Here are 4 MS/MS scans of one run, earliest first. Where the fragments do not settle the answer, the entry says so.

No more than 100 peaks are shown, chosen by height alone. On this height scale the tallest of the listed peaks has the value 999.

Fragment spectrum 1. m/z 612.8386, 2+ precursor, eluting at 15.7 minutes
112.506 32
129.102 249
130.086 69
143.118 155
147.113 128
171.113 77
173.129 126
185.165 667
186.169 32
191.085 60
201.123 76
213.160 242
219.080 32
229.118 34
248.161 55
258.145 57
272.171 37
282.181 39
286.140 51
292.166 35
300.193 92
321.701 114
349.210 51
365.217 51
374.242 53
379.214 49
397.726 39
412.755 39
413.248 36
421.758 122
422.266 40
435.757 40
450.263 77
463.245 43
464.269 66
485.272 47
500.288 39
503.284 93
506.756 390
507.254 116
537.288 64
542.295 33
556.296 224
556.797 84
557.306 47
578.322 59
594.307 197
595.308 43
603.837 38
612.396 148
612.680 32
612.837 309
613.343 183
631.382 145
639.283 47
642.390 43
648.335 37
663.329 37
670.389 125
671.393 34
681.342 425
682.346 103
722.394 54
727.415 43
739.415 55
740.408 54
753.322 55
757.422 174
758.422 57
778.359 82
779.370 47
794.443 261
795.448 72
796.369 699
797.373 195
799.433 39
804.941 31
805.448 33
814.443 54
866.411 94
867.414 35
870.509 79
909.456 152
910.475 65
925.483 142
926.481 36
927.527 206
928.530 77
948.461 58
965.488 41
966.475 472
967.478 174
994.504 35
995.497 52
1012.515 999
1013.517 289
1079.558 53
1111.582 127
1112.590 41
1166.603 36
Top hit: IVSMYKENLK (confidence 99%)
Marked peaks: 129.102 y1-H2O; 130.086 y1-NH3; 147.113 y1; 185.165 a2; 186.169 a2 isotope; 191.085 int(SM-CO); 213.160 b2; 219.080 int(SM); 258.145 int(KE); 282.181 b3-H2O; 292.166 int(YK); 300.193 b3; 374.242 y3; 397.726 y6++; 463.245 y7++; 485.272 y4-H2O; 503.284 y4; 506.756 y8++; 507.254 y8++ isotope; 556.296 y9++; 556.797 y9++ isotope; 603.837 precursor-H2O++; 612.837 precursor++; 613.343 precursor++ isotope; 631.382 y5; 722.394 b6; 794.443 y6; 795.448 y6 isotope; 925.483 y7; 926.481 y7 isotope; 948.461 b8-NH3; 965.488 b8; 994.504 y8-H2O; 995.497 y8-NH3; 1012.515 y8; 1013.517 y8 isotope; 1111.582 y9; 1112.590 y9 isotope
Probable co-eluting peptide: KKQDGISLGLDSGSTTTK/3 at m/z 612.66, with 248.161 y2; 349.210 y3; 500.288 b4; 537.288 y5; 557.306 b5; 594.307 y6; 670.389 b6; 681.342 y7; 757.422 b7; 796.369 y8; 870.509 b8; 909.456 y9; 927.527 b9; 966.475 y10; 1079.558 y11

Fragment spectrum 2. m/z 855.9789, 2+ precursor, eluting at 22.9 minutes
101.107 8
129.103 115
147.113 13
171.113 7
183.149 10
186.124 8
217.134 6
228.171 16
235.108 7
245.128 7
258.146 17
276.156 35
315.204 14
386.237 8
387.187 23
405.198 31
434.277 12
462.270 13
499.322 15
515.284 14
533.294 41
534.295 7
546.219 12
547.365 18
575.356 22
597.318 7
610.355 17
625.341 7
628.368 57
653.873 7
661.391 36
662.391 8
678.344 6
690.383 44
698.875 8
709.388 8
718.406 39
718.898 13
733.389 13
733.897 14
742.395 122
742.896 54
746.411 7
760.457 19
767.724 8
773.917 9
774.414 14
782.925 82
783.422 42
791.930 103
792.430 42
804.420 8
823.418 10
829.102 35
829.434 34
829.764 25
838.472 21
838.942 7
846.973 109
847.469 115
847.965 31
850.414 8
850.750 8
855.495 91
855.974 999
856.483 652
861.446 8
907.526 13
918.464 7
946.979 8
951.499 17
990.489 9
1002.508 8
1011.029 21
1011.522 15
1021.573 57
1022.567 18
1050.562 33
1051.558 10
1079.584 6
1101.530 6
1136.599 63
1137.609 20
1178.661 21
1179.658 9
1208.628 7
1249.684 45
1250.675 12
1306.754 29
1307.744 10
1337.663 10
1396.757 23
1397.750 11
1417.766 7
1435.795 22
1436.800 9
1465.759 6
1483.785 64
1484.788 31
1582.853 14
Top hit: KVSFIDNFVKKEEK (confidence 99%)
Marked peaks: 101.107 a1; 129.103 y1-H2O; 147.113 y1; 228.171 b2; 235.108 int(SF); 258.146 y2-H2O; 276.156 y2; 315.204 b3; 386.237 int(KKE); 387.187 y3-H2O; 405.198 y3; 434.277 a4; 462.270 b4; 515.284 y4-H2O; 533.294 y4; 534.295 y4 isotope; 547.365 a5; 575.356 b5; 625.341 y10++; 661.391 y5; 662.391 a6; 690.383 b6; 698.875 y11++; 718.406 b12++; 733.389 y12-H2O++; 733.897 y12-H2O++ isotope; 742.395 y12++; 742.896 y12++ isotope; 760.457 y6; 773.917 b13-H2O++; 774.414 b13-NH3++; 782.925 b13++; 783.422 b13++ isotope; 791.930 y13++; 792.430 y13++ isotope; 804.420 b7; 846.973 precursor-H2O++; 847.469 precursor-H2O++ isotope; 847.965 precursor-H2O++ 2nd isotope; 855.974 precursor++; 856.483 precursor++ isotope; 907.526 y7; 951.499 b8; 1021.573 y8; 1022.567 a9; 1050.562 b9; 1051.558 b9 isotope; 1136.599 y9; 1137.609 y9 isotope; 1178.661 b10; 1179.658 b10 isotope; 1249.684 y10; 1306.754 b11; 1396.757 y11; 1397.750 y11 isotope; 1435.795 b12; 1436.800 b12 isotope; 1465.759 y12-H2O; 1483.785 y12; 1484.788 y12 isotope; 1582.853 y13

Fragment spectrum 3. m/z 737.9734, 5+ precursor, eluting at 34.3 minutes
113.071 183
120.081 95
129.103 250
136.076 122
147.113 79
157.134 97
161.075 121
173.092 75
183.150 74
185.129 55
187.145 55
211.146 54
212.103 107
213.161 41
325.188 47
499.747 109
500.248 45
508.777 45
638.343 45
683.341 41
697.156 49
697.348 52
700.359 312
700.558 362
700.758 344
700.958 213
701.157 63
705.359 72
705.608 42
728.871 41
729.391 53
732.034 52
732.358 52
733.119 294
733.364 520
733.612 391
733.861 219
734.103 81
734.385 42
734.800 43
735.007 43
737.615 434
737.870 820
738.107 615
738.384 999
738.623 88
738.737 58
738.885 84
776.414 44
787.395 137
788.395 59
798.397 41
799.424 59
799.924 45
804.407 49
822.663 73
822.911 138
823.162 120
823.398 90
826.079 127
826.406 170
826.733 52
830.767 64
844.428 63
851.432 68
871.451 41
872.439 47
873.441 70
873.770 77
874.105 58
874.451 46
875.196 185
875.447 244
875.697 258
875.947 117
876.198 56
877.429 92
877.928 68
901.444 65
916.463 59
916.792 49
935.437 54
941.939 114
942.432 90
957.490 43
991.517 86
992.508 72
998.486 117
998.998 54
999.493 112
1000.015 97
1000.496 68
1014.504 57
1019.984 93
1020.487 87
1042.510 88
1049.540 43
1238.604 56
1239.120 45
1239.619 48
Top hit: MATNKTPFRFEKYDQVVFSADVIPNPMNAAQR (confidence 60%) / another sequence or form (confidence 40%)
Marked peaks: 120.081 immonium F; 136.076 immonium Y; 499.747 y9++; 500.248 y9++ isotope; 733.364 y14-H2O++; 733.861 y14-H2O++ isotope; 734.385 precursor-H2O^5; 787.395 y7; 788.395 y7 isotope; 826.079 b21+++; 826.406 b21+++ isotope; 826.733 b21+++ 2nd isotope; 873.441 b8-H2O; 874.451 b8-H2O isotope; 901.444 y8; 998.486 y9; 999.493 y9 isotope; 1000.496 y9 2nd isotope; 1238.604 b21++

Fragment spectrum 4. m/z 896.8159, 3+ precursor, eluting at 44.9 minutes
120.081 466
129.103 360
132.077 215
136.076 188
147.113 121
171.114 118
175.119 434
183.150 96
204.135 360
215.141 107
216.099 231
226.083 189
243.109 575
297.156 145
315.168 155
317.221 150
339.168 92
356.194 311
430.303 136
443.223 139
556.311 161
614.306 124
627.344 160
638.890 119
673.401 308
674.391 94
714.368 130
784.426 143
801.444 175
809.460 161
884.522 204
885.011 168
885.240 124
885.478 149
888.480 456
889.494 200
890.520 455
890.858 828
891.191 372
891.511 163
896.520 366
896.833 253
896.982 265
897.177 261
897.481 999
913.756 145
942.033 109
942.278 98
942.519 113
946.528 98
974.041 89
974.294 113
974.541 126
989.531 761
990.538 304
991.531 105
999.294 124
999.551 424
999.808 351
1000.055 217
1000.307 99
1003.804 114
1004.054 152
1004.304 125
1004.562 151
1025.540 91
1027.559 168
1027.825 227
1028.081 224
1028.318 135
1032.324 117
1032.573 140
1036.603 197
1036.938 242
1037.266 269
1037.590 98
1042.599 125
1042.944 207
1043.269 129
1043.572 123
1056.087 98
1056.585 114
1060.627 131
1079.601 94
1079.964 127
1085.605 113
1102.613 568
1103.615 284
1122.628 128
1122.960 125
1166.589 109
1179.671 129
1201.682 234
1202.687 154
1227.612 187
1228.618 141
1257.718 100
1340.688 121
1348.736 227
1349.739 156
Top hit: NTVQLASINDNGLFVLTSQGGELLGK (confidence 99%)
Marked peaks: 120.081 immonium F; 129.103 y1-H2O; 147.113 y1; 204.135 y2; 216.099 b2; 243.109 int(QGG); 297.156 b3-H2O; 315.168 b3; 317.221 y3; 430.303 y4; 443.223 b4; 556.311 b5; 627.344 b6; 784.426 y8-NH3; 801.444 y8; 809.460 b8-H2O; 888.480 y9; 989.531 y10; 990.538 y10 isotope; 1102.613 y11; 1103.615 y11 isotope; 1201.682 y12; 1202.687 y12 isotope; 1227.612 b12; 1228.618 b12 isotope; 1340.688 b13; 1348.736 y13; 1349.739 y13 isotope

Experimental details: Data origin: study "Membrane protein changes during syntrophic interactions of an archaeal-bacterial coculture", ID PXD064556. Species listed for the study: Nitratidesulfovibrio vulgaris str. Hildenborough and Methanococcus maripaludis S2. Sample conditions: treatment: monoculture; material: whole cells; medium: CCMA medium, anaerobic, 37 °C; time: stationary phase. Peptides were produced with trypsin as the protease. Setup: Orbitrap Exploris 480, HCD.